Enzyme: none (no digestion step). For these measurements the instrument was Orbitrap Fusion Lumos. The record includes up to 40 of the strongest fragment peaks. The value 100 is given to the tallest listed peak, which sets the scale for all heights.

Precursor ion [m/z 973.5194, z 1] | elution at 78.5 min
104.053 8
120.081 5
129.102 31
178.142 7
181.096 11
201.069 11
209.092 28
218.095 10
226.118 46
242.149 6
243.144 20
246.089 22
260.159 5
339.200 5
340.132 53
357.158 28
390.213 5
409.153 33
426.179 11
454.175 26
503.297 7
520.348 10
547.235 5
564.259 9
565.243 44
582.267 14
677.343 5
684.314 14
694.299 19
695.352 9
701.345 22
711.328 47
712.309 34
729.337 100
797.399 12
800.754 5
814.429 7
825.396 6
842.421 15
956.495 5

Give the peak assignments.
520.348	y4
209.092	b2
340.132	b3
454.175	b4
582.267	b5
729.337	b6
842.421	b7
564.259	b5-H2O
565.243	b5-NH3
711.328	b6-H2O
712.309	b6-NH3
825.396	b7-NH3
181.096	a2
426.179	a4
701.345	a6
814.429	a7
956.495	p-NH3
218.095	int(MN-CO)
243.144	int(NK)
246.089	int(MN)
390.213	int(NKF)
503.297	int(NKFL)
104.053	imm. M
120.081	imm. F

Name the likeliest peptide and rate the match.
[-17.0265]-QPMNKFLL
Match confidence: 99%
Other possibilities: none close

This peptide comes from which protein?
Mitogen-activated protein kinase kinase kinase kinase 1 (MAP4K1, Q92918), residues 638 to 645.

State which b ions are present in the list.
b2, b3, b4, b5, b6 and b7.

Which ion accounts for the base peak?
The peak at m/z 729.337 is the ion b6, which here means the first 6 residues (QPMNKF), charge 1+.

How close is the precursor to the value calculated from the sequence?
+1.9 ppm, based on a calculated m/z of 973.5176.